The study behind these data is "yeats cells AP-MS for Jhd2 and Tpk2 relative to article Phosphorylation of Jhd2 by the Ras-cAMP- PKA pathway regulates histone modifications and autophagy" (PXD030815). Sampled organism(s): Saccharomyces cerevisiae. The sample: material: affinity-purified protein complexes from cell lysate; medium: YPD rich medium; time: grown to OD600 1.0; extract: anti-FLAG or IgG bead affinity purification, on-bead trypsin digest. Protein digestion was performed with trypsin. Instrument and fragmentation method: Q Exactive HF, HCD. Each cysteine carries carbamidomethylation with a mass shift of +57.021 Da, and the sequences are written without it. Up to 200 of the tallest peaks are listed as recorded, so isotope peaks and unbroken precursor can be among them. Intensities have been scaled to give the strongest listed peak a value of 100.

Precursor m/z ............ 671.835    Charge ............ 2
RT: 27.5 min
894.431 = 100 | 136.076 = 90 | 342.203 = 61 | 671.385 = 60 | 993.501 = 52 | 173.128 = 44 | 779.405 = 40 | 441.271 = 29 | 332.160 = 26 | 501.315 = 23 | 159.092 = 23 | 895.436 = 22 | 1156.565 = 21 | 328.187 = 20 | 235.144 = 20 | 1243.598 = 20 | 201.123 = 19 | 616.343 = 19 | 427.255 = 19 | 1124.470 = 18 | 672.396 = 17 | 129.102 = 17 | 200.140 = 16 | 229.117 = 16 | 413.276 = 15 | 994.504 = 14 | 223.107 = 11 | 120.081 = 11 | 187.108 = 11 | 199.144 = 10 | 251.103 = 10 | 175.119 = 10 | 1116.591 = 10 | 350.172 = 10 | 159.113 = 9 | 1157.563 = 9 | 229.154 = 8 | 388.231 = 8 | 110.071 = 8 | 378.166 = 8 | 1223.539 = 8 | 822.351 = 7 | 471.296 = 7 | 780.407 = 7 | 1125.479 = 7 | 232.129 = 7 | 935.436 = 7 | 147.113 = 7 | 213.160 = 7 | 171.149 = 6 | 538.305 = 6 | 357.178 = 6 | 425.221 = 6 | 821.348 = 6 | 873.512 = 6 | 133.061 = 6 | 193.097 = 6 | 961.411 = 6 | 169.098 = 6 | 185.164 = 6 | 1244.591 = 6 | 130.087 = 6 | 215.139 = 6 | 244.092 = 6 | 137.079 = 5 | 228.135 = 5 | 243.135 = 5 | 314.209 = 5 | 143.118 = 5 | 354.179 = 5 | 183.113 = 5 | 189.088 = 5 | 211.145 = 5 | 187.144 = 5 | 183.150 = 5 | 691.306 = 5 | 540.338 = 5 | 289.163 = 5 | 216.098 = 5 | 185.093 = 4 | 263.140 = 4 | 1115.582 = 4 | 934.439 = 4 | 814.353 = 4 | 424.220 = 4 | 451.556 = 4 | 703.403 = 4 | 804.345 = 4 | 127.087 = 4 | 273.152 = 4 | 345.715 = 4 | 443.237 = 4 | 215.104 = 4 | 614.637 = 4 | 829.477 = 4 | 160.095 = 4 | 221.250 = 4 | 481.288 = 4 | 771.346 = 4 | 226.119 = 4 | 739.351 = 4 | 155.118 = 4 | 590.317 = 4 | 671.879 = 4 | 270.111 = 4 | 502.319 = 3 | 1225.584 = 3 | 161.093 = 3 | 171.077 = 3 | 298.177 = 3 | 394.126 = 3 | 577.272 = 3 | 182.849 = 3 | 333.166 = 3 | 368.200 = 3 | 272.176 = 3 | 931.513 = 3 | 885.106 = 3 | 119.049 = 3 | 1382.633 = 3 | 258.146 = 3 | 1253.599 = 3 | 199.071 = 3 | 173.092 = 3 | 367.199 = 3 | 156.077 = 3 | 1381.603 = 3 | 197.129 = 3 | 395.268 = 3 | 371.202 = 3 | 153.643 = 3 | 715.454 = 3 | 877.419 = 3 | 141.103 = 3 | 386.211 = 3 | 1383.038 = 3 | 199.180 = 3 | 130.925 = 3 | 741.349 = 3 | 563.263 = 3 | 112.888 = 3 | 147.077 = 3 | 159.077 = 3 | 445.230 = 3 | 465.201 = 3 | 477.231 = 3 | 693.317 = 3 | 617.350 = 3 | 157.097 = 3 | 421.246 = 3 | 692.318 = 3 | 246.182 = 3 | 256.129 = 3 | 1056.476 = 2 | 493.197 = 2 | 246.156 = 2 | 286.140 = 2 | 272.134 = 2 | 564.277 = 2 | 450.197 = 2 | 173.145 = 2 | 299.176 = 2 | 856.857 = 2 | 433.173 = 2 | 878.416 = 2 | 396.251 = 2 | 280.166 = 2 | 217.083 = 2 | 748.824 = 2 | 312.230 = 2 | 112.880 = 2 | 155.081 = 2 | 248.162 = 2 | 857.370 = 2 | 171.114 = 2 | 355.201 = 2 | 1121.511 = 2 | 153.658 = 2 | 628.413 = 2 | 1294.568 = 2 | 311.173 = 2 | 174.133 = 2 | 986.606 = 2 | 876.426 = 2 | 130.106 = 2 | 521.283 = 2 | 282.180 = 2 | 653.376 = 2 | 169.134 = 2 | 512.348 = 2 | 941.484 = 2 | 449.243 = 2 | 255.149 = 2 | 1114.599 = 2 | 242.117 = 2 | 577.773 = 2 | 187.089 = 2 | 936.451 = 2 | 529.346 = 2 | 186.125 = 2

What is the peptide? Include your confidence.
1) VSYVDYDIVNR	very strong, 99%

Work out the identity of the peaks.
175.12 → y(1)
289.16 → y(2)
388.23 → y(3)
501.32 → y(4)
616.34 → y(5)
779.41 → y(6)
894.43 → y(7)
993.50 → y(8)
1156.57 → y(9)
1243.60 → y(10)
187.11 → b(2)
350.17 → b(3)
449.24 → b(4)
272.13 → y(2)-NH3
371.20 → y(3)-NH3
876.43 → y(7)-H2O
1225.58 → y(10)-H2O
169.10 → b(2)-H2O
332.16 → b(3)-H2O
159.11 → a(2)
421.25 → a(4)
328.19 → int(DIV)
378.17 → int(YVD)
394.13 → int(DYD)
465.20 → int(SYVD)
493.20 → int(VDYD)
136.08 → imm. Y
137.08 → imm. Y M+1
333.17 → b(3)-H2O M+1
502.32 → y(4) M+1
617.35 → y(5) M+1
780.41 → y(6) M+1
895.44 → y(7) M+1
994.50 → y(8) M+1
1157.56 → y(9) M+1
1244.59 → y(10) M+1

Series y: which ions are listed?
y1, y2, y3, y4, y5, y6, y7, y8, y9 and y10.

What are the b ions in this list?
b2, b3 and b4.

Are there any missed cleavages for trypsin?
There are none.